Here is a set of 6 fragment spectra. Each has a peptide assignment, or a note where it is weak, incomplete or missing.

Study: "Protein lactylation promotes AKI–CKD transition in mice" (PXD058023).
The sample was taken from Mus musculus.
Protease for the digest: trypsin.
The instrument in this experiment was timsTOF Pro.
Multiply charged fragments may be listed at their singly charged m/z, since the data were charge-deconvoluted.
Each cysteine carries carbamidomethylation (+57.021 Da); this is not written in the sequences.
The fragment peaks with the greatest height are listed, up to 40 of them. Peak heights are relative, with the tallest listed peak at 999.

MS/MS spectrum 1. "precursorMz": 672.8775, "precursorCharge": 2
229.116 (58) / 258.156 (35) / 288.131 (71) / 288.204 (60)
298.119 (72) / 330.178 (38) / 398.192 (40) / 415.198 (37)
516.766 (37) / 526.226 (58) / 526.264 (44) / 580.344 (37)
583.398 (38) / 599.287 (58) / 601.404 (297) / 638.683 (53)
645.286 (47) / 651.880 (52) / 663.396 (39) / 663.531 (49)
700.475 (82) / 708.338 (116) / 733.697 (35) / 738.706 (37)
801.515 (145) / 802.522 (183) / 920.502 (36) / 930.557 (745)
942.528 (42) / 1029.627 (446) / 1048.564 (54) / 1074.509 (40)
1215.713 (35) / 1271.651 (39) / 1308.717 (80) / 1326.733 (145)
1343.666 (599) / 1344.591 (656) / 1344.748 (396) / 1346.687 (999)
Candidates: {"EWVETVK[hydroxyisobutyryl]VLR": 0.90}
Matched peaks:
229.116 (58) "n/a" / 258.156 (35) "n/a" / 288.131 (71) "a2" / 288.204 (60) "y2"
298.119 (72) "b2-H2O" / 330.178 (38) "n/a" / 398.192 (40) "n/a" / 415.198 (37) "b3"
516.766 (37) "n/a" / 526.226 (58) "b4-H2O" / 526.264 (44) "n/a" / 580.344 (37) "n/a"
583.398 (38) "n/a" / 599.287 (58) "n/a" / 601.404 (297) "y4" / 638.683 (53) "n/a"
645.286 (47) "b5" / 651.880 (52) "n/a" / 663.396 (39) "n/a" / 663.531 (49) "n/a"
700.475 (82) "y5" / 708.338 (116) "n/a" / 733.697 (35) "n/a" / 738.706 (37) "n/a"
801.515 (145) "y6" / 802.522 (183) "n/a" / 920.502 (36) "n/a" / 930.557 (745) "y7"
942.528 (42) "n/a" / 1029.627 (446) "y8" / 1048.564 (54) "n/a" / 1074.509 (40) "n/a"
1215.713 (35) "y9" / 1271.651 (39) "n/a" / 1308.717 (80) "n/a" / 1326.733 (145) "n/a"
1343.666 (599) "n/a" / 1344.591 (656) "n/a" / 1344.748 (396) "parent" / 1346.687 (999) "n/a"

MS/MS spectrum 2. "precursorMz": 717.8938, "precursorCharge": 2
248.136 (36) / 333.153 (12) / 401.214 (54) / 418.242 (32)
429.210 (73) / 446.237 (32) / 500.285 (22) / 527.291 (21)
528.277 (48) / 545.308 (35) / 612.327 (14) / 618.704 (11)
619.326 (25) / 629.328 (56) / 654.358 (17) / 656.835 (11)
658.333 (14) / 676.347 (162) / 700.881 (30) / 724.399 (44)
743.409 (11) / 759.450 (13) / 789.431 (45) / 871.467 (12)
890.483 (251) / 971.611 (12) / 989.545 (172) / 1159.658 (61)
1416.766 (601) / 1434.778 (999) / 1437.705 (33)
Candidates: {"QFGIVTIGEEK[hydroxyisobutyryl]K": 0.90}
Matched peaks:
248.136 (36) "a2" / 333.153 (12) "b3" / 401.214 (54) "n/a" / 418.242 (32) "a4"
429.210 (73) "b4-NH3" / 446.237 (32) "b4" / 500.285 (22) "n/a" / 527.291 (21) "b5-H2O"
528.277 (48) "b5-NH3" / 545.308 (35) "b5" / 612.327 (14) "n/a" / 618.704 (11) "n/a"
619.326 (25) "y4" / 629.328 (56) "b6-NH3" / 654.358 (17) "n/a" / 656.835 (11) "n/a"
658.333 (14) "y5-H2O" / 676.347 (162) "y5" / 700.881 (30) "n/a" / 724.399 (44) "n/a"
743.409 (11) "n/a" / 759.450 (13) "n/a" / 789.431 (45) "y6" / 871.467 (12) "n/a"
890.483 (251) "y7" / 971.611 (12) "n/a" / 989.545 (172) "y8" / 1159.658 (61) "y10"
1416.766 (601) "n/a" / 1434.778 (999) "parent" / 1437.705 (33) "n/a"

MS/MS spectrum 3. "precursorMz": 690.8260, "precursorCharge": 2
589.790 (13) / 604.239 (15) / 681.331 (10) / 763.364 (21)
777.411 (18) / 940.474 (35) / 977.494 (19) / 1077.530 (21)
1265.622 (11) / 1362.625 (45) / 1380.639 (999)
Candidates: {"DSTHYK[hydroxyisobutyryl]ETWK": 0.35}
Matched peaks:
589.790 (13) "y8++" / 604.239 (15) "b5" / 681.331 (10) "n/a" / 763.364 (21) "n/a"
777.411 (18) "y5" / 940.474 (35) "y6" / 977.494 (19) "n/a" / 1077.530 (21) "y7"
1265.622 (11) "y9" / 1362.625 (45) "n/a" / 1380.639 (999) "parent"

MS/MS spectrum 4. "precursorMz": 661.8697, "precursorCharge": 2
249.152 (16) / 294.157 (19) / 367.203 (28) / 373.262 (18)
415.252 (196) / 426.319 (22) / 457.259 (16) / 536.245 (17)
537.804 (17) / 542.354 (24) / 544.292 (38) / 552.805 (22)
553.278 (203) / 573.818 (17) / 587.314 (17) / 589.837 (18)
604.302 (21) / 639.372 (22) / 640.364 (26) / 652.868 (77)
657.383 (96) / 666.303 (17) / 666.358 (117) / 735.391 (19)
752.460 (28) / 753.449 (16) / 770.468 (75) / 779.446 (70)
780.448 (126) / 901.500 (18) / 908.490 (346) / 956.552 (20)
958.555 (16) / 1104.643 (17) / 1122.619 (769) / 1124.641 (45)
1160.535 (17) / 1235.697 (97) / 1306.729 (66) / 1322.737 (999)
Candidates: {"SLK[hydroxyisobutyryl]ELLWGYK": 0.90}
Matched peaks:
249.152 (16) "n/a" / 294.157 (19) "n/a" / 367.203 (28) "y3" / 373.262 (18) "n/a"
415.252 (196) "b3" / 426.319 (22) "n/a" / 457.259 (16) "n/a" / 536.245 (17) "y4-NH3"
537.804 (17) "n/a" / 542.354 (24) "n/a" / 544.292 (38) "b4" / 552.805 (22) "y8-H2O++"
553.278 (203) "y4" / 573.818 (17) "n/a" / 587.314 (17) "n/a" / 589.837 (18) "n/a"
604.302 (21) "n/a" / 639.372 (22) "b5-H2O" / 640.364 (26) "b5-NH3" / 652.868 (77) "parent-H2O++"
657.383 (96) "b5" / 666.303 (17) "n/a" / 666.358 (117) "y5" / 735.391 (19) "n/a"
752.460 (28) "b6-H2O" / 753.449 (16) "b6-NH3" / 770.468 (75) "b6" / 779.446 (70) "y6"
780.448 (126) "n/a" / 901.500 (18) "n/a" / 908.490 (346) "y7" / 956.552 (20) "b7"
958.555 (16) "n/a" / 1104.643 (17) "n/a" / 1122.619 (769) "y8" / 1124.641 (45) "n/a"
1160.535 (17) "n/a" / 1235.697 (97) "y9" / 1306.729 (66) "n/a" / 1322.737 (999) "parent"

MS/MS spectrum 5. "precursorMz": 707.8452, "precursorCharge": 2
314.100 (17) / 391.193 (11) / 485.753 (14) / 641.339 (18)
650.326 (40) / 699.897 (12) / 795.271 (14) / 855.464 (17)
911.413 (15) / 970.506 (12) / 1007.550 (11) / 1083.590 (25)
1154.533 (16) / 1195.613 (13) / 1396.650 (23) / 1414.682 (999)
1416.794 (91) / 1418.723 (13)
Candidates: {"DSELDK[hydroxyisobutyryl]HLESR": 0.40}
Matched peaks:
314.100 (17) "b3-H2O" / 391.193 (11) "y3" / 485.753 (14) "y7++" / 641.339 (18) "y5"
650.326 (40) "y10++" / 699.897 (12) "n/a" / 795.271 (14) "n/a" / 855.464 (17) "y6"
911.413 (15) "b7" / 970.506 (12) "y7" / 1007.550 (11) "n/a" / 1083.590 (25) "y8"
1154.533 (16) "n/a" / 1195.613 (13) "y9-NH3" / 1396.650 (23) "n/a" / 1414.682 (999) "parent"
1416.794 (91) "n/a" / 1418.723 (13) "n/a"

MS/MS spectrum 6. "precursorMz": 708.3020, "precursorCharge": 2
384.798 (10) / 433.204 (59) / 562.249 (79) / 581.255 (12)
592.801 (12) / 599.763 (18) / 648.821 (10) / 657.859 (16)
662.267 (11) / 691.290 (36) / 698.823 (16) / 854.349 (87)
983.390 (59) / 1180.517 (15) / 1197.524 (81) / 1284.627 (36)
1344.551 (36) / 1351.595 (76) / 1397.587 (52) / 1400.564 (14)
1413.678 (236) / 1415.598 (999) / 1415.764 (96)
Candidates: {"AM[Oxidation]K[hydroxyisobutyryl]EYEEEER": 0.90}
Matched peaks:
384.798 (10) "n/a" / 433.204 (59) "b3" / 562.249 (79) "b4" / 581.255 (12) "n/a"
592.801 (12) "n/a" / 599.763 (18) "n/a" / 648.821 (10) "n/a" / 657.859 (16) "n/a"
662.267 (11) "n/a" / 691.290 (36) "y5" / 698.823 (16) "n/a" / 854.349 (87) "b6"
983.390 (59) "b7" / 1180.517 (15) "n/a" / 1197.524 (81) "y8" / 1284.627 (36) "n/a"
1344.551 (36) "y9" / 1351.595 (76) "n/a" / 1397.587 (52) "n/a" / 1400.564 (14) "n/a"
1413.678 (236) "n/a" / 1415.598 (999) "n/a" / 1415.764 (96) "n/a"